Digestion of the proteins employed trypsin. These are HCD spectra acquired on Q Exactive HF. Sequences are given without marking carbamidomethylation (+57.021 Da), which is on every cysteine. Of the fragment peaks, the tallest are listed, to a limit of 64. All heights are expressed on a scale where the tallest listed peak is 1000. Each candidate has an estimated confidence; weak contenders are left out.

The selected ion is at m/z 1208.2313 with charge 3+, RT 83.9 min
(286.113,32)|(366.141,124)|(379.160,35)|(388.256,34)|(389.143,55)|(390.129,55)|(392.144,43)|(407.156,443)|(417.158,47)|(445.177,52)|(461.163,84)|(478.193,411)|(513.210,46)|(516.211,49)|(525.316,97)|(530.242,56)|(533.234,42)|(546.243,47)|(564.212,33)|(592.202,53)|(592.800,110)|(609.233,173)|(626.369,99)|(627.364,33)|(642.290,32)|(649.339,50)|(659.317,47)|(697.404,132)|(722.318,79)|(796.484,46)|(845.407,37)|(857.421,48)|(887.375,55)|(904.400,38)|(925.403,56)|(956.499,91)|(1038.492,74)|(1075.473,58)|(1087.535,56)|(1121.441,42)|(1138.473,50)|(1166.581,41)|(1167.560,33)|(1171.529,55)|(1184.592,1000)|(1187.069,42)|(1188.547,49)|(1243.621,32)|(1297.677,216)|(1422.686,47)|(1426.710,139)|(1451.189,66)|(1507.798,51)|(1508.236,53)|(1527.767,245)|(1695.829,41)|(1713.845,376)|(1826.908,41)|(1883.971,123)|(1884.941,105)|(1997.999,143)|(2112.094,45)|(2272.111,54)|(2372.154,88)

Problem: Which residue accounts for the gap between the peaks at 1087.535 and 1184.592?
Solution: Here the gap is 97.057, a match for proline (P) with its residue mass of 97.053.

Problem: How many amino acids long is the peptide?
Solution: It has 31 residues.

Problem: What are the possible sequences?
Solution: NEYAMIGNNMITCINGIWTELPMCVATHQLK (confidence 90%)

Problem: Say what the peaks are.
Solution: int. GNN 286.113; a(3) 379.160; y(3) 388.256; b(3)-H2O 389.143; b(3)-NH3 390.129; b(3) 407.156; int. GNNM 417.158; b(4)-NH3 461.163; b(4) 478.193; y(4) 525.316; b(5)-NH3 592.202; y(10) 2+ 592.800; b(5) 609.233; y(5) 626.369; y(11) 2+ 649.339; y(6) 697.404; b(6) 722.318; y(14) 2+ 857.421; y(8) 956.499; y(9) 1087.535; b(10)-NH3 1121.441; b(10) 1138.473; y(10)-H2O 1166.581; y(10)-NH3 1167.560; y(10) 1184.592; y(11) 1297.677; y(24) 2+ 1422.686; y(12) 1426.710; y(25) 2+ 1451.189; y(13) 1527.767; y(14)-H2O 1695.829; y(14) 1713.845; y(15) 1826.908; y(16) 1883.971; y(17) 1997.999; y(20) 2372.154

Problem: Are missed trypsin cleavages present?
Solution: It has none.